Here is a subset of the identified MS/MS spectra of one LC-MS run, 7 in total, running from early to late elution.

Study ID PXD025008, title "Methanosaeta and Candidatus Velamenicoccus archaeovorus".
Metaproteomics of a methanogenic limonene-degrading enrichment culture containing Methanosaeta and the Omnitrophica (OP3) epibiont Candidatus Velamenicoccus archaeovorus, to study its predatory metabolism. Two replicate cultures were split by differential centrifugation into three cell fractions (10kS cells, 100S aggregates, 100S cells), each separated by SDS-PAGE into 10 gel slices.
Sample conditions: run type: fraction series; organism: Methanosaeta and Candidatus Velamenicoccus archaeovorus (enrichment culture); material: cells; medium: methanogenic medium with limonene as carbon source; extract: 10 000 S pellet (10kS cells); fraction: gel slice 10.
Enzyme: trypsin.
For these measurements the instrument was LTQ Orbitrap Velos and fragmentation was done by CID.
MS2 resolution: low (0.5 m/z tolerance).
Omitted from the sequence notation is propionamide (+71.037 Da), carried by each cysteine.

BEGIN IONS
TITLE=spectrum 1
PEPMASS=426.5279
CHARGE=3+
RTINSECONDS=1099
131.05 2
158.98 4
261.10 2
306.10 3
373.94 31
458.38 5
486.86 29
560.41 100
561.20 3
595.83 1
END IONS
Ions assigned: 458.38 y8²⁺ | 560.41 y10²⁺ +FG | 158.98 b2 +SA | 131.05 a2 | 373.94 y10³⁺ or b8-H2O²⁺ | 486.86 y9²⁺ or b10²⁺
Putative IDs: {"SAFGGESQAHMR": "90%"}

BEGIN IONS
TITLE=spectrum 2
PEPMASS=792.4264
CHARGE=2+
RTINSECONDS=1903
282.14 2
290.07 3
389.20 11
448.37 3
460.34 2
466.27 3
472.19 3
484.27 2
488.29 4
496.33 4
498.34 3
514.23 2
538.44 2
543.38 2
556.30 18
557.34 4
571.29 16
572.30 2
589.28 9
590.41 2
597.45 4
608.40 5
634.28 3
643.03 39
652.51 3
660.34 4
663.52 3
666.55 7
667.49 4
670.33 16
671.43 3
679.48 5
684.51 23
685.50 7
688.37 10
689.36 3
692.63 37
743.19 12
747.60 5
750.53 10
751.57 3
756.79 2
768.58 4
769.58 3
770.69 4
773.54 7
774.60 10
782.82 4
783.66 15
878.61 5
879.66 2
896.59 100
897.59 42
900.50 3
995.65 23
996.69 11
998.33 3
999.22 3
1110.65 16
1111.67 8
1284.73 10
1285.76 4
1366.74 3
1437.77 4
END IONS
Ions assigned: 556.30 y6 | 684.51 y7 +K | 896.59 y9 +PD | 995.65 y10 +V | 498.34 y10²⁺ | 1110.65 y11 +D | 1284.73 y12 +C | 643.03 y12²⁺ | 692.63 y13²⁺ +V | 743.19 y14²⁺ +T | 589.28 b5 | 688.37 b6 +V | 900.50 b8 +PD | 1437.77 b14 | 538.44 y6-H2O | 878.61 y9-H2O | 282.14 b3-H2O | 571.29 b5-H2O | 670.33 b6-H2O | 660.34 a6 | 783.66 p-H2O²⁺ | 557.34 y6 iso1 | 590.41 b5 iso1 | 671.43 b6-H2O iso1 | 685.50 y7 iso1 | 689.36 b6 iso1 | 879.66 y9-H2O iso1 | 897.59 y9 iso1 | 996.69 y10 iso1 | 1111.67 y11 iso1 | 1285.76 y12 iso1
Putative IDs: {"VTVCDVPDKPGIAAK": "99%"}

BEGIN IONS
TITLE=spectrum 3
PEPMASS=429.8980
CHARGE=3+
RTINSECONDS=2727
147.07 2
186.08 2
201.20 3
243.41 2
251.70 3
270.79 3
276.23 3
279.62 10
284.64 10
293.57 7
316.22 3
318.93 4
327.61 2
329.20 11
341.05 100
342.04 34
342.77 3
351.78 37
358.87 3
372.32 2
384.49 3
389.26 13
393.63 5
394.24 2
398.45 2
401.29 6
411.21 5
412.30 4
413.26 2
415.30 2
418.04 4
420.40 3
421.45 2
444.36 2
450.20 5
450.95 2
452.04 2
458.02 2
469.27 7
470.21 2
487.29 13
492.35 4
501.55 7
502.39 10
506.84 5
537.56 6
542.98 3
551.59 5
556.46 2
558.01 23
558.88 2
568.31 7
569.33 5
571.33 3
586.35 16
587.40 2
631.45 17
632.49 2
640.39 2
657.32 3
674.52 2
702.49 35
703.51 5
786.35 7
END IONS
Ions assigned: 276.23 y2 +EK | 389.26 y3 +I | 502.39 y4 +I | 631.45 y5 +E | 702.49 y6 +A | 351.78 y6²⁺ | 401.29 y7²⁺ +V | 487.29 b5 | 586.35 b6 +V | 657.32 b7 +A | 329.20 b7²⁺ | 786.35 b8 +E | 506.84 b10²⁺ +II | 571.33 b11²⁺ +E | 372.32 y3-NH3 | 469.27 b5-H2O | 568.31 b6-H2O | 284.64 b6-H2O²⁺ | 470.21 b5-H2O iso1 | 587.40 b6 iso1 | 632.49 y5 iso1 | 703.51 y6 iso1
Putative IDs: {"ANAETVAEIIEK": "99%"}

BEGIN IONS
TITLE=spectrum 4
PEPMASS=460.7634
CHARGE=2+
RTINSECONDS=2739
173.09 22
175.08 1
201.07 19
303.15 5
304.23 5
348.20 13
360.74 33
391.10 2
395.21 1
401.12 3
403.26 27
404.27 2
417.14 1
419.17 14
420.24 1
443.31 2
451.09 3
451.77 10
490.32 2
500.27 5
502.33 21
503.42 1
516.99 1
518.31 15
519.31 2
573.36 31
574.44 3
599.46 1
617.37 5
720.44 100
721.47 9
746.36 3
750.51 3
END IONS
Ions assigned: 175.08 y1 +R | 304.23 y2 +E | 403.26 y3 +V | 502.33 y4 +V | 573.36 y5 +A | 720.44 y6 +F | 360.74 y6²⁺ | 201.07 b2 +SL | 348.20 b3 +F | 419.17 b4 +A | 518.31 b5 +V | 617.37 b6 +V | 746.36 b7 +E | 401.12 b4-H2O | 500.27 b5-H2O | 173.09 a2 | 490.32 a5 | 451.77 p-H2O²⁺ | 404.27 y3 iso1 | 420.24 b4 iso1 | 503.42 y4 iso1 | 519.31 b5 iso1 | 574.44 y5 iso1 | 721.47 y6 iso1
Putative IDs: {"SLFAVVER": "99%"}

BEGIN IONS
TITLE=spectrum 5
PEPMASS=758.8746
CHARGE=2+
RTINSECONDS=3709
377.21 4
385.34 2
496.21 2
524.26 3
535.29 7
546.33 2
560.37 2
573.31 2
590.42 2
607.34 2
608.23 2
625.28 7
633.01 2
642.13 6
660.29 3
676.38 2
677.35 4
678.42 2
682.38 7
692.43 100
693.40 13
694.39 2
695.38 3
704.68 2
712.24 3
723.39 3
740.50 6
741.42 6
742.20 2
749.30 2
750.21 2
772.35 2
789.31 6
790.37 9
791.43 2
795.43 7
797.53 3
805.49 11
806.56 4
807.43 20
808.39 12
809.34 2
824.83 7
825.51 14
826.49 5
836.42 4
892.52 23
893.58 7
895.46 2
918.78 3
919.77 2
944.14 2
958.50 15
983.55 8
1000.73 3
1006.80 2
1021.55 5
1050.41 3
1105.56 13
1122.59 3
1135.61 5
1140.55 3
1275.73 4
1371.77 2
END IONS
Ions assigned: 377.21 y3 +TTR | 524.26 y4 +F | 692.43 y6 +PA | 805.49 y7 +I | 892.52 y8 +S | 1021.55 y9 +E | 1135.61 y10 +N | 496.21 b4 | 625.28 b5 +E | 712.24 b6 +S | 825.51 b7 +I | 1140.55 b10 +PAF | 607.34 b5-H2O | 695.38 b6-NH3 | 807.43 b7-H2O | 1122.59 b10-H2O | 693.40 y6 iso1 | 806.56 y7 iso1 | 826.49 b7 iso1 | 893.58 y8 iso1
Putative IDs: {"FSFNESIPAFTTR": "99%"}

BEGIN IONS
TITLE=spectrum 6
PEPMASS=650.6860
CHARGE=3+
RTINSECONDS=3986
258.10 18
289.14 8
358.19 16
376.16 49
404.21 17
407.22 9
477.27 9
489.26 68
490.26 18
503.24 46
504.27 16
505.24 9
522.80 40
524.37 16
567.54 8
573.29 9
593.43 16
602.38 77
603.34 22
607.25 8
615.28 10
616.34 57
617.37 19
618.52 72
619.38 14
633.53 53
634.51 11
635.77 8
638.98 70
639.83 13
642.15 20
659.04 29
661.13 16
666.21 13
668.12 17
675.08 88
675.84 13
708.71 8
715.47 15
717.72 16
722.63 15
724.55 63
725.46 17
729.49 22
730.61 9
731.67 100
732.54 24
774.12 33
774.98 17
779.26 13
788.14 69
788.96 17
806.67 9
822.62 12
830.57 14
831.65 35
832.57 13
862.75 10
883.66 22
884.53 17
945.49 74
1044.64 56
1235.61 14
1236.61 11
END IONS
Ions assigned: 289.14 y2 +NR | 376.16 y3 +S | 489.26 y4 +L | 602.38 y5 +L | 715.47 y6 +I | 830.57 y7 +D | 522.80 y13³⁺ | 883.66 y15²⁺ +LS | 1235.61 b11 | 618.52 b11²⁺ | 675.08 b12²⁺ +I | 731.67 b13²⁺ +L | 788.14 b14²⁺ +L | 831.65 b15²⁺ +S | 722.63 b13-H2O²⁺ | 822.62 b15-H2O²⁺ | 358.19 y3-H2O or y6²⁺ | 490.26 y4 iso1 | 603.34 y5 iso1 | 1236.61 b11 iso1
Putative IDs: {"IALSHPEVWSDILLSNR": "99%"}

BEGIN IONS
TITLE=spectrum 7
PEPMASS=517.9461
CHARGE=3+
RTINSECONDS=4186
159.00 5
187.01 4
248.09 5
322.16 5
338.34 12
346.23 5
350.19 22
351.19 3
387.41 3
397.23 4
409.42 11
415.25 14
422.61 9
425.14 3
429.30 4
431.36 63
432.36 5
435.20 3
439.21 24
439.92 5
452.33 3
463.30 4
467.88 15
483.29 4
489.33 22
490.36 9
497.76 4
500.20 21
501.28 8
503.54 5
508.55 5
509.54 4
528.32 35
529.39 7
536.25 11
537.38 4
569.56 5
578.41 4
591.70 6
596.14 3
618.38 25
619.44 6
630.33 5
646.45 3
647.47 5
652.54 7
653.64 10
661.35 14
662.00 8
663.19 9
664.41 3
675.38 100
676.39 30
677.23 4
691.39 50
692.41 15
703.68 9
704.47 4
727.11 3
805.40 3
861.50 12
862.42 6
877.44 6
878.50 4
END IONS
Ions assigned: 248.09 y2 +TK | 489.33 y5 +GAI | 618.38 y6 +E | 675.38 y7 +G | 338.34 y7²⁺ | 861.50 y8 +W | 431.36 y8²⁺ | 661.35 y12²⁺ | 415.25 b4 | 528.32 b5 +I | 691.39 b6 +Y | 877.44 b7 +W | 439.21 b7²⁺ | 467.88 b8²⁺ +G | 703.68 b13²⁺ | 397.23 b4-H2O | 490.36 y5 iso1 | 529.39 b5 iso1 | 619.44 y6 iso1 | 676.39 y7 iso1 | 692.41 b6 iso1 | 862.42 y8 iso1 | 878.50 b7 iso1
Putative IDs: {"VMALIYWGEGAITK": "99%"}